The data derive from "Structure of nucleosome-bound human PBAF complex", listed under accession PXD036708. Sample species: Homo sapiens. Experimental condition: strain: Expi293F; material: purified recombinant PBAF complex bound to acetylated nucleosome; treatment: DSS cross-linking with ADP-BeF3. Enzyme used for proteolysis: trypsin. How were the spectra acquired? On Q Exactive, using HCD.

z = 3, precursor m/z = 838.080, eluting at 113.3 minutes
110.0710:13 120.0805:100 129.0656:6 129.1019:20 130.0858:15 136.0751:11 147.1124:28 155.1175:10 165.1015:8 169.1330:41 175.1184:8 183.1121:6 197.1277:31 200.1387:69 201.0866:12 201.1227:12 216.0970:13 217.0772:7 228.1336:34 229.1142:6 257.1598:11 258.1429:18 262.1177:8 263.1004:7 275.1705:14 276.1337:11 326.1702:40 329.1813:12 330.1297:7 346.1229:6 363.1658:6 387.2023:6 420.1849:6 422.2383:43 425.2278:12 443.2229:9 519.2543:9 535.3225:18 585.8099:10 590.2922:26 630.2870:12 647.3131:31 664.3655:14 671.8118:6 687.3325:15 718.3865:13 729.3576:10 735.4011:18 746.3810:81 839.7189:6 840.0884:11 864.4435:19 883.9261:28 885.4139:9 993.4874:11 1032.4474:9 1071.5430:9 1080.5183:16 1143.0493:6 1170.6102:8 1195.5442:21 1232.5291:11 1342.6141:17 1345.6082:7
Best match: [+57.0215]-AVTNFGVPVEVFDSEEAEIFQK
Confidence: 0.60
Runners-up: something unlisted (confidence 0.40)
Observed mass: 2511.218 Da
Annotated peaks: {"120.0805": "imm(F)", "746.3810": "b(7)", "200.1387": "a(2)", "422.2383": "y(3)", "169.1330": "internal-VP-28", "326.1702": "internal-PVE", "228.1336": "b(2)", "647.3131": "b(6)", "197.1277": "internal-VP", "883.9261": "y(15)^2", "147.1124": "y(1)", "590.2922": "b(5)", "1195.5442": "y(10)", "129.1019": "y(1)-18", "864.4435": "y(7)", "535.3225": "y(4)", "258.1429": "y(2)-17", "735.4011": "y(6)", "1342.6141": "y(11)", "1080.5183": "y(9)", "687.3325": "internal-PVEVFD", "130.0858": "y(1)-17", "275.1705": "y(2)", "664.3655": "y(5)", "216.0970": "internal-TN", "718.3865": "a(7)", "630.2870": "b(6)-17", "201.0866": "internal-EA", "329.1813": "b(3)", "201.1227": "internal-VT", "993.4874": "y(8)", "257.1598": "y(2)-18", "276.1337": "internal-FQ", "729.3576": "b(7)-17", "1071.5430": "b(10)", "443.2229": "b(4)", "262.1177": "internal-NF", "1170.6102": "b(11)", "330.1297": "internal-EEA", "263.1004": "internal-FD", "183.1121": "internal-VT-18", "420.1849": "internal-TNFG", "129.0656": "b(1)", "1143.0493": "y(20)^2", "671.8118": "y(11)^2", "346.1229": "internal-SEE", "363.1658": "internal-TNF"}